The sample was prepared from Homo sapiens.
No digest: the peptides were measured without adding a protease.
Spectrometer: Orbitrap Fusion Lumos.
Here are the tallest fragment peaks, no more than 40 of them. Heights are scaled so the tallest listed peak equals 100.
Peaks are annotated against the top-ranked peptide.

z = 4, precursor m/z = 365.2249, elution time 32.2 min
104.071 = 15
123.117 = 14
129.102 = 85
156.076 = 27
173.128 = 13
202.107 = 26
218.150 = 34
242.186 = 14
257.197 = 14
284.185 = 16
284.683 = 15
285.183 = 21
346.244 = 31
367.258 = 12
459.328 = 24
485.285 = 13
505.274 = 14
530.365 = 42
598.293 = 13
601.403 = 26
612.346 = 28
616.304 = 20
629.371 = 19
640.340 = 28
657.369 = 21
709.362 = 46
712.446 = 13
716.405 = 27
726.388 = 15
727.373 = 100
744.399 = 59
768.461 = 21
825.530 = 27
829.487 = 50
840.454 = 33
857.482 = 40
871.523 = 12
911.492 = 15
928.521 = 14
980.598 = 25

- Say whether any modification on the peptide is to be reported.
  No, nothing to report.

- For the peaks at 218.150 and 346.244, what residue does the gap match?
  The gap comes to 128.094. The residue that fits is lysine (K), residue mass 128.095.

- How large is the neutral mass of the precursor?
  1456.870 Da = 4 × (m/z − 1.00728).

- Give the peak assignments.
  218.150 y2 | 242.186 int(LK) | 257.197 int(KK) | 346.244 y3 | 459.328 y4 | 530.365 y5 | 601.403 y6 | 629.371 a6 | 640.340 b6-NH3 | 657.369 b6 | 716.405 a7 | 726.388 b7-H2O | 727.373 b7-NH3 | 744.399 b7 | 829.487 a8 | 840.454 b8-NH3 | 857.482 b8 | 911.492 b9-NH3 | 928.521 b9

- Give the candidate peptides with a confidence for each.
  {"KERSGVSLAALKKA": "confident"}

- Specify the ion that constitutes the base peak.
  The peak at m/z 727.373 is b7-NH3: the first 7 residues (KERSGVS), charge 1+ after loss of ammonia.

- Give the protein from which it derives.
  Histone H1.4 (H1-4, P10412), residues 52 to 65 (shared; other genes: 2).

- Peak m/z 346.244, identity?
  Ion y3 is the peak at m/z 346.244: the last 3 residues (KKA), charge 1+.

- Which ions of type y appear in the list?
  y2, y3, y4, y5 and y6.